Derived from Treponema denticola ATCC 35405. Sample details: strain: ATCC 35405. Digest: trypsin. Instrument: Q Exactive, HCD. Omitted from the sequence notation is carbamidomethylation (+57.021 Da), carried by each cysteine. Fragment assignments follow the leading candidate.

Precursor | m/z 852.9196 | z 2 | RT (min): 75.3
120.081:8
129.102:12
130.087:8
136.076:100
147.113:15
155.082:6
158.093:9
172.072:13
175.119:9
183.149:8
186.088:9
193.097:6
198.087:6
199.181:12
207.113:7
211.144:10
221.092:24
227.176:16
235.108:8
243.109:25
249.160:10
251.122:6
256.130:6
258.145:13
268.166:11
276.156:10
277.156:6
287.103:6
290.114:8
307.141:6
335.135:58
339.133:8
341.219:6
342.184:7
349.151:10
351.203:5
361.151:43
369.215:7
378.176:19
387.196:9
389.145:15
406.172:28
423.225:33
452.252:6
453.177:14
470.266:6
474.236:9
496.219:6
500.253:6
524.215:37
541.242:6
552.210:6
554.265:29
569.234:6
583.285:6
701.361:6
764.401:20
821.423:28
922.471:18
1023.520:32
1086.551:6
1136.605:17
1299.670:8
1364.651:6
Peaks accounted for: 147.113 is y1 | 276.156 is y2 | 423.225 is y3 | 554.265 is y4 | 764.401 is y6 | 821.423 is y7 | 922.471 is y8 | 1023.520 is y9 | 1136.605 is y10 | 1299.670 is y11 | 221.092 is b2 | 335.135 is b3 | 406.172 is b4 | 569.234 is b5 | 129.102 is y1-H2O | 130.087 is y1-NH3 | 258.145 is y2-H2O | 389.145 is b4-NH3 | 552.210 is b5-NH3 | 193.097 is a2 | 307.141 is a3 | 378.176 is a4 | 541.242 is a5 | 155.082 is int GP | 158.093 is int NA-CO | 172.072 is int GN | 183.149 is int PL-CO | 186.088 is int NA | 207.113 is int AY-CO | 211.144 is int PL | 235.108 is int AY | 243.109 is int GNA | 249.160 is int YI-CO | 256.130 is int TGP | 268.166 is int GPL | 277.156 is int YI | 342.184 is int PLM | 349.151 is int NAY | 369.215 is int TGPL | 120.081 is imm. F | 136.076 is imm. Y
Match: YGNAYITTGPLMFEK - near certain, 99%
Modifications: none
Elemental formula: C79H117N17O23S
Calculated mass: 1703.8229 Da
Precursor mass error: +1.0 ppm
Matched intensity: 74%
Cleavages seen: 12 of 14
Taxon: Treponema denticola